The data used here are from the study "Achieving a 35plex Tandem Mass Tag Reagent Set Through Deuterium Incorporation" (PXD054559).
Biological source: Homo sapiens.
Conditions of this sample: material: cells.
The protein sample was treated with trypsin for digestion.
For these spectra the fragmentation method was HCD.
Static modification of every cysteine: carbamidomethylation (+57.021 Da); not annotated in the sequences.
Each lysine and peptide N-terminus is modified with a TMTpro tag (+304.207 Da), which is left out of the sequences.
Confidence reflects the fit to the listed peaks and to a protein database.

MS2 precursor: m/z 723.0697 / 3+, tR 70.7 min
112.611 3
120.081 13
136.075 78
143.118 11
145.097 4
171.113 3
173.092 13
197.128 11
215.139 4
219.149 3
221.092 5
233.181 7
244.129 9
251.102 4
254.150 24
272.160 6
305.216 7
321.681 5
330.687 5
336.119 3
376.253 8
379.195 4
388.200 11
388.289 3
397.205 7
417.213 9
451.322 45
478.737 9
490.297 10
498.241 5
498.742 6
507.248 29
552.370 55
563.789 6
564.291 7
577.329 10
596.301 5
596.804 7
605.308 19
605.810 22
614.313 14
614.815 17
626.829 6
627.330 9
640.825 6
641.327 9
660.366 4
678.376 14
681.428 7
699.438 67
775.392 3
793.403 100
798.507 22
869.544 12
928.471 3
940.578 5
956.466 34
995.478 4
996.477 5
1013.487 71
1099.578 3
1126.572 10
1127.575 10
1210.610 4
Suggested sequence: ANSTDYGLTAAVFTK (99%)
Modifications: only the fixed ones; Molecular formula: C85[13C]14H157N19[15N]4O30; Monoisotopic mass: 2166.1818 Da; Explained intensity: 74%; Bonds covered: 14 of 14; Source protein: Retinaldehyde dehydrogenase 3 (ALDH1A3, P47895); Location: 432-446; Species: Homo sapiens; Neutral mass: 2166.187 Da; Stretches of unproven order: none
Ions assigned: 120.081 [Imm-F], 136.075 [Imm-Y], 143.118 [GL-CO internal], 145.097 [TA-CO internal], 171.113 [GL internal], 173.092 [TA internal], 197.128 [LT-H2O internal], 215.139 [LT internal], 221.092 [YG internal], 244.129 [TAA internal], 254.150 [GLT-H2O internal], 272.160 [GLT internal], 305.216 [whole tag], 336.119 [DYG internal], 376.253 [b1], 451.322 [y1], 490.297 [b2], 552.370 [y2], 577.329 [b3], 660.366 [b4-H2O], 678.376 [b4], 681.428 [y3-H2O], 699.438 [y3], 775.392 [b5-H2O], 793.403 [b5], 798.507 [y4], 869.544 [y5], 928.471 [a6], 940.578 [y6], 956.466 [b6], 995.478 [b7-H2O], 996.477 [b7-H2O isotope], 1013.487 [b7], 1126.572 [b8], 1127.575 [b8 isotope]